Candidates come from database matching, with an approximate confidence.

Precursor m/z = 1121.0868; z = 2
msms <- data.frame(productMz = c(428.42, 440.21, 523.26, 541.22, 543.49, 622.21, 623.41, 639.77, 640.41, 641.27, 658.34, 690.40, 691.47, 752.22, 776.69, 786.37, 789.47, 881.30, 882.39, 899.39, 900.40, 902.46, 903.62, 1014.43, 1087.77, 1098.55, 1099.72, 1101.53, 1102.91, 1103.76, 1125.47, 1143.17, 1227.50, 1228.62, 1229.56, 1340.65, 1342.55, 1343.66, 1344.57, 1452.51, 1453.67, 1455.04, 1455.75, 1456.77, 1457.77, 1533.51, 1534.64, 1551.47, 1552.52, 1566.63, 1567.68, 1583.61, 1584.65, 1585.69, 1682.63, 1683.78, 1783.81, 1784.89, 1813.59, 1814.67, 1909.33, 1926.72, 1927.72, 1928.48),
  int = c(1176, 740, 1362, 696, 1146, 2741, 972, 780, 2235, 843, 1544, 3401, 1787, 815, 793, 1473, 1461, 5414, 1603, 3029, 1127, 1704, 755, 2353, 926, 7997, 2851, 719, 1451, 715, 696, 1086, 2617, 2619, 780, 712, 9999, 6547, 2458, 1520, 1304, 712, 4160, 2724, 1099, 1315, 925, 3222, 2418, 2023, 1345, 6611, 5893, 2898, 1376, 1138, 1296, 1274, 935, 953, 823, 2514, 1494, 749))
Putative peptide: EAGAETVQIDEPVLVFDLPAK
Estimated confidence: high
Matched intensity: 73%
Bond coverage: 12 of 20
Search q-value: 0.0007
From protein: 5-methyltetrahydropteroyltriglutamate--homocysteine S-methyltransferase (LEL_09810, A0A162LFQ0)
Location: 200-220
Residues whose order the peaks leave open: E1-E5, P12-V13, F16-D17, P19-K21
Fragment matches: 428.42 (y4) | 440.21 (b5-H2O) | 541.22 (b6-H2O) | 658.34 (b7) | 690.40 (y6) | 691.47 (y6 M+1) | 786.37 (b8) | 789.47 (y7) | 881.30 (b9-H2O) | 899.39 (b9) | 900.40 (b9 M+1) | 902.46 (y8) | 903.62 (y8 M+1) | 1014.43 (b10) | 1098.55 (y10) | 1099.72 (y10 M+1) | 1125.47 (b11-H2O) | 1143.17 (b11) | 1227.50 (y11) | 1342.55 (y12) | 1343.66 (y12 M+1) | 1452.51 (b14) | 1453.67 (b14 M+1) | 1455.75 (y13) | 1456.77 (y13 M+1) | 1551.47 (b15) | 1552.52 (b15 M+1) | 1583.61 (y14) | 1584.65 (y14 M+1) | 1682.63 (y15) | 1683.78 (y15 M+1) | 1783.81 (y16) | 1784.89 (y16 M+1) | 1813.59 (b17) | 1814.67 (b17 M+1) | 1926.72 (b18) | 1927.72 (b18 M+1)

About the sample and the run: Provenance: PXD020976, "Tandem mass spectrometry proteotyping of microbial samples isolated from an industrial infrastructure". Microbial isolates from water of two industrial radionuclide storage pools were cultured and identified by tandem mass spectrometry proteotyping (phylopeptidomics). Each isolate proteome was analysed to determine its taxonomy, with no experimental comparison between conditions. Cell pellets lysed in LDS buffer with bead-beating, short SDS-PAGE migration, in-gel trypsin digestion, nanoLC C18 gradient, LTQ-Orbitrap XL MS/MS. Proteolysis was carried out with trypsin. Fragments were measured at unit resolution, so match them within 0.5 m/z.